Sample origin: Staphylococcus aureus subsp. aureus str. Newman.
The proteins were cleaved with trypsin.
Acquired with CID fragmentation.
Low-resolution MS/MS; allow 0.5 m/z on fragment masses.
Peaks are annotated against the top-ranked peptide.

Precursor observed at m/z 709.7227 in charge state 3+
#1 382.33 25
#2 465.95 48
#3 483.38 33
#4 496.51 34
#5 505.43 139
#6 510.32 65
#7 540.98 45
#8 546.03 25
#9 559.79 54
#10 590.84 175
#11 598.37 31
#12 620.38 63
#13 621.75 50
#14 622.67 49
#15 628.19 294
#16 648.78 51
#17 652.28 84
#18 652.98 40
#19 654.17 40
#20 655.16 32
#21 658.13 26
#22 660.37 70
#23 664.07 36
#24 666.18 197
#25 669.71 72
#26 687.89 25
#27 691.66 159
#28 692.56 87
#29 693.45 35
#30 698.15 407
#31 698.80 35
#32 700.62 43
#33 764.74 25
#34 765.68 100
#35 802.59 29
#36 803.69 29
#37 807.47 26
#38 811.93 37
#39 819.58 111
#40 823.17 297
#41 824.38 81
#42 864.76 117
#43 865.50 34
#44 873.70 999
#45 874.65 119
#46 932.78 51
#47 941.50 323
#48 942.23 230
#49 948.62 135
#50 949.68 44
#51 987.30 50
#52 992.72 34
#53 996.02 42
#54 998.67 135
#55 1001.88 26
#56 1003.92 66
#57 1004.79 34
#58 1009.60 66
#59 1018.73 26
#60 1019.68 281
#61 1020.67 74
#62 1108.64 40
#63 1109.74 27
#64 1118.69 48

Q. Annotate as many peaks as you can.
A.
505.43: y4
620.38: y5
691.66: y6
819.58: y7
948.62: y8
1019.68: y9
510.32: y9++
1118.69: y10
652.28: y12++
765.68: y14++
823.17: y15++
873.70: y16++
941.50: y17++
628.19: y17+++
998.67: y18++
666.18: y18+++
382.33: b3
483.38: b4
598.37: b5
1009.60: b9
1108.64: b10
802.59: y7-NH3
864.76: y16-H2O++
807.47: b7-NH3
692.56: y6 13C
949.68: y8 13C
1020.67: y9 13C
1109.74: b10 13C

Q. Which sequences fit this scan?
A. MNK[Label:13C(6)15N(2)]TDLINAVAEQADLTK[Label:13C(6)15N(2)]K[Label:13C(6)15N(2)]
Estimated confidence: very high

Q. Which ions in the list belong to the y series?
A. y4, y5, y6, y7, y8, y9, y10, y12, y14, y15, y16, y17 and y18.

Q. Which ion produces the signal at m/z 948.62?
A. The identity of the m/z 948.62 peak is y8: the last 8 residues (EQADLTKK), charge 1+.